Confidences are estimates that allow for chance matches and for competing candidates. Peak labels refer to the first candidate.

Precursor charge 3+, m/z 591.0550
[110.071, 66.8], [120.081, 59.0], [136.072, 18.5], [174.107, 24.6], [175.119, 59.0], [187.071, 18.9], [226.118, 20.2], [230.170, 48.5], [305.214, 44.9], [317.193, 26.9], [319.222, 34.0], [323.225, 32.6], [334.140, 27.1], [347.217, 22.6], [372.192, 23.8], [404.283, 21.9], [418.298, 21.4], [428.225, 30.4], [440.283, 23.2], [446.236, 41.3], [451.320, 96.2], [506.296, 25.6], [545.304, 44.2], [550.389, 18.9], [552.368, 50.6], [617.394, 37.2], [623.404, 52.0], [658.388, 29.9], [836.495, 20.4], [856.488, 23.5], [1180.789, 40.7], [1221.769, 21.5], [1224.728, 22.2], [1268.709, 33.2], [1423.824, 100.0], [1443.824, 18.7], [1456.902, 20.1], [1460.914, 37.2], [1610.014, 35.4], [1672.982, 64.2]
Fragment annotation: 305.214 -> tag ion, 418.298 -> b1, 451.320 -> y1, 550.389 -> y2, 1221.769 -> b5
Potential peptides:
- [TMTpro]-LK[TMTpro]EIEVK[TMTpro] | favoured, 75%
- [TMTpro]-LK[TMTpro]ELEVK[TMTpro] | outside chance, 15%
Neutral mass: 1770.143 Da

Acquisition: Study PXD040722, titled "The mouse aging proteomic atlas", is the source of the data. Taxon: Mus musculus. Recorded for this sample: strain: C57BL/6J; genotype: wild type; mixed in run: ages 6, 15, 24 and 30 months. Proteolysis was carried out with trypsin. The peptides were measured on Orbitrap Fusion Lumos.